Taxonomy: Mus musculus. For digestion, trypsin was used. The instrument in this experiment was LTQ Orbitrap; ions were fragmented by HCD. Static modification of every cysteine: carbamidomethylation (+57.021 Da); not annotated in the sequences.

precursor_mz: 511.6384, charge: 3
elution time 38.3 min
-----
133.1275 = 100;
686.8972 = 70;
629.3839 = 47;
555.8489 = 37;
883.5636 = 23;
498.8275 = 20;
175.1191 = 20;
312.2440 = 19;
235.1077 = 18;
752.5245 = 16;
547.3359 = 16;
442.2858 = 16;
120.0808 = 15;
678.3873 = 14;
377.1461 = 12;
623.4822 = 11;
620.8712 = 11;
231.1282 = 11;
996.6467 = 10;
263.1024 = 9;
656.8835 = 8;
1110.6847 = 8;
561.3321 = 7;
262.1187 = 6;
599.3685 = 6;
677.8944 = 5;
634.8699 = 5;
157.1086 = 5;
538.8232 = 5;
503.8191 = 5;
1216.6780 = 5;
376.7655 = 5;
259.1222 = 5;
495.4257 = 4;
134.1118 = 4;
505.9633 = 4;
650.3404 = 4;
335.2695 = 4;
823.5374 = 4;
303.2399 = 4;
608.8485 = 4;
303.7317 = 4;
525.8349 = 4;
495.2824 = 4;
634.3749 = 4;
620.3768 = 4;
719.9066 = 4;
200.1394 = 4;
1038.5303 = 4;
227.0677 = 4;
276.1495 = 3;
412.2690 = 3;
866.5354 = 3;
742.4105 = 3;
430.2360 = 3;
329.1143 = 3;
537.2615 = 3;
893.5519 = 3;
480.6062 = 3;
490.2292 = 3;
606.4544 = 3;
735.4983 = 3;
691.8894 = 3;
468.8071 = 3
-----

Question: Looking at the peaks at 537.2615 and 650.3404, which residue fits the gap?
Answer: With a residue mass of 113.0841, leucine or isoleucine (L/I) matches the gap of 113.0789.

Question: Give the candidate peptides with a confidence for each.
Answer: (me2+4)-QDFNLMEQK(me2+4)K(me2+4)R
ID confidence: high, 90%

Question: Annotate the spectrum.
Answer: 120.08 (imm F), 133.13 (a1), 157.11 (y1-18), 175.12 (y1), 235.11 (int DF-28), 259.12 (b2-17), 262.12 (int FN), 263.10 (int DF), 276.15 (b2), 303.73 (y4-17^2), 312.24 (y4^2), 335.27 (y2), 376.77 (y5^2), 377.15 (int DFN), 442.29 (y6^2), 490.23 (int DFNL), 495.43 (y3), 498.83 (y7^2), 505.96 (parent-17^3), 537.26 (b4), 547.34 (y8-17^2), 555.85 (y8^2), 606.45 (y4-17), 620.38 (y9-18^2), 620.87 (y9-17^2), 623.48 (y4), 629.38 (y9^2), 650.34 (b5), 677.89 (y10-18^2), 678.39 (y10-17^2), 686.90 (y10^2), 735.50 (y5-17), 752.52 (y5), 866.54 (y6-17), 883.56 (y6), 996.65 (y7), 1110.68 (y8)

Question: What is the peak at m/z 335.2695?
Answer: m/z 335.2695 is y2: the last 2 residues (KR), charge 1+.

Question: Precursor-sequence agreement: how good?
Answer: The calculated m/z is 511.6384, so the error is 0.0 ppm.

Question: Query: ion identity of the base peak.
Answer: It is a1 at m/z 133.1275: the first residue (Q), charge 1+, minus CO.

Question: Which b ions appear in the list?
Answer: b2, b4 and b5.